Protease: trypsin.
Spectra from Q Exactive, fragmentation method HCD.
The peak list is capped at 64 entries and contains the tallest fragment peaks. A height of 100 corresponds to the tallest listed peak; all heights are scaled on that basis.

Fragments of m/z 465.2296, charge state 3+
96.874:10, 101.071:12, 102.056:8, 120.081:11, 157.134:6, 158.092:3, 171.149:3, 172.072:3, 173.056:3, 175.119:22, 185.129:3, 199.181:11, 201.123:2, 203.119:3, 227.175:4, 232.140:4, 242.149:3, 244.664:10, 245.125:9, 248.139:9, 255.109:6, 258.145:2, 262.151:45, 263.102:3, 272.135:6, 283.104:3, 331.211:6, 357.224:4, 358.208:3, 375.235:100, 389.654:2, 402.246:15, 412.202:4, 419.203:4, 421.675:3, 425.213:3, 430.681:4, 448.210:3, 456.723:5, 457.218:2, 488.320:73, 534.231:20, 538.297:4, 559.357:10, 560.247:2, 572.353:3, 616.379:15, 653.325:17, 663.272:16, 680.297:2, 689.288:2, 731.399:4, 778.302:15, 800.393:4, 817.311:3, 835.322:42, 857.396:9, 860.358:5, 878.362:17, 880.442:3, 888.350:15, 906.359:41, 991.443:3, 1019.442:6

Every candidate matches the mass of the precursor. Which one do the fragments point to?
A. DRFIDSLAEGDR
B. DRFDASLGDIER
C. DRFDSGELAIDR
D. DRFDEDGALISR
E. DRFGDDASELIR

It's D: DRFDEDGALISR. The b and y ion matches total 3 for A, 4 for B, 5 for C, 17 for D and 3 for E.

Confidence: 0.99
Ions assigned:
- immonium E, 102.056
- immonium F, 120.081
- AL-CO internal, 157.134
- y1-NH3, 158.092
- DG internal, 173.056
- y1, 175.119
- AL internal, 185.129
- LI-CO internal, 199.181
- IS internal, 201.123
- LI internal, 227.175
- GAL internal, 242.149
- y4²⁺, 244.664
- y2-NH3, 245.125
- b2-NH3, 255.109
- y2, 262.151
- FD internal, 263.102
- b2, 272.135
- y3-H2O, 357.224
- y3-NH3, 358.208
- y3, 375.235
- b6²⁺, 389.654
- b3, 419.203
- y4, 488.320
- b4, 534.231
- y5, 559.357
- y6, 616.379
- b5, 663.272
- y7, 731.399
- b6, 778.302
- b7-H2O, 817.311
- b7, 835.322
- a8, 878.362
- b8-H2O, 888.350
- b8, 906.359
- a9, 991.443
- b9, 1019.442